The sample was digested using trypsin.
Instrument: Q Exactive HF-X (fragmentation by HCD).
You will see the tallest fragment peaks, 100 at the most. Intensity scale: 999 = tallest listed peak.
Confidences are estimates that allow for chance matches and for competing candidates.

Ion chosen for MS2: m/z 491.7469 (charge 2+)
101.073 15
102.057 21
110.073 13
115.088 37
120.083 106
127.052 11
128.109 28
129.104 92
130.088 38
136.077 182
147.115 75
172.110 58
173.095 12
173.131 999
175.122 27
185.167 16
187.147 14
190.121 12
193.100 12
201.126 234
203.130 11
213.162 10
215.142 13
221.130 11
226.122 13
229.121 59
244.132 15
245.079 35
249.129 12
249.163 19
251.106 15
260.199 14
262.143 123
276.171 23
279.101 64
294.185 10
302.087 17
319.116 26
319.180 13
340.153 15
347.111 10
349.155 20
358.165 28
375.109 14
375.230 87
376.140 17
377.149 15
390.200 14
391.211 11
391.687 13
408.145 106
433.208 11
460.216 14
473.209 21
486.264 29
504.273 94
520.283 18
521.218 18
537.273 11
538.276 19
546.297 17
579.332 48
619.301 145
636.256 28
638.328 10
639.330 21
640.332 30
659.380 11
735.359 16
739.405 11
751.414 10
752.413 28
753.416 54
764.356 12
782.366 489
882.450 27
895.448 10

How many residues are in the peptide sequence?
Its length is 8 residues.

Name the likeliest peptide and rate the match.
SLYDELDK
How sure: 0.99

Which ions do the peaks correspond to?
102.057 → immonium E
129.104 → y1-H2O
130.088 → y1-NH3
136.077 → immonium Y
147.115 → y1
173.131 → a2
201.126 → b2
229.121 → int. LD
244.132 → y2-H2O
245.079 → int. DE
251.106 → int. YD-CO
262.143 → y2
279.101 → int. YD
340.153 → int. DEL-H2O
358.165 → int. DEL
375.230 → y3
391.687 → y6++
408.145 → int. YDE
486.264 → y4-H2O
504.273 → y4
619.301 → y5
764.356 → y6-H2O
782.366 → y6
895.448 → y7

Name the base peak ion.
m/z 173.131 represents a2, namely the first 2 residues (SL), charge 1+, minus CO.

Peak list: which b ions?
b2.